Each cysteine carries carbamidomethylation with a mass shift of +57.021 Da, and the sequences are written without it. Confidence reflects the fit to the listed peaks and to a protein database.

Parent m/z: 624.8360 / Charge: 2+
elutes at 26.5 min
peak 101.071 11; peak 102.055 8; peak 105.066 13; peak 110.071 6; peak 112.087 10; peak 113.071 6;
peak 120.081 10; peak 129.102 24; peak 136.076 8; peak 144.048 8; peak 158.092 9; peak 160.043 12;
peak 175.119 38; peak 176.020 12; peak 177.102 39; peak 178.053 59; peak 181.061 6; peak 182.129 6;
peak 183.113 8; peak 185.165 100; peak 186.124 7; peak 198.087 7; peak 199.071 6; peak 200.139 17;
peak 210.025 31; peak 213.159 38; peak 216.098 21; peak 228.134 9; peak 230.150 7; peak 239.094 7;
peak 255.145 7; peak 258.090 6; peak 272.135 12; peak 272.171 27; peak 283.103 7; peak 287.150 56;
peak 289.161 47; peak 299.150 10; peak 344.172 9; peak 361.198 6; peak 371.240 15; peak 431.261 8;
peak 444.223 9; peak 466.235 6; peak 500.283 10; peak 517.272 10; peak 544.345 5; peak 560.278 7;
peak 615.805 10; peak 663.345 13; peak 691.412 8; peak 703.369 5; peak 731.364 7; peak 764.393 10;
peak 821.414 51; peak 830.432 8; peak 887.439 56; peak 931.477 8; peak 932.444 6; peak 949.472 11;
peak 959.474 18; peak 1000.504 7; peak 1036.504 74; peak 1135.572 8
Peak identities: y1 (175.119); y2 (272.171); y3 (371.240); y4 (500.283); y5 (663.345); y6 (764.393); y7 (821.414); y8 (949.472); y9 (1036.504); y10 (1135.572); b2 (213.159); y1-17 (158.092); y2-17 (255.145); y8-17 (932.444); y8-18(2+) (466.235); b7-18 (731.364); b9-18 (959.474); a2 (185.165); int SQ-18 (198.087); int SQ (216.098); immonium Q (101.071); immonium E (102.055); immonium R-17 (112.087); immonium Y (136.076)
Likeliest peptide: IVSQGTYEVPR
P(correct): 0.90
PTMs: none
Formula: C55H89N15O18
Mass error: +5.2 ppm
Neutral mass: 1247.657 Da

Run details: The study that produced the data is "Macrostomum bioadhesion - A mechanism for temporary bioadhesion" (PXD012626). Sample origin: Macrostomum lignano. Experimental condition: strain: DV1; material: adhesive footprints. Digestion protease: trypsin. How were the spectra acquired? On Q Exactive, using HCD.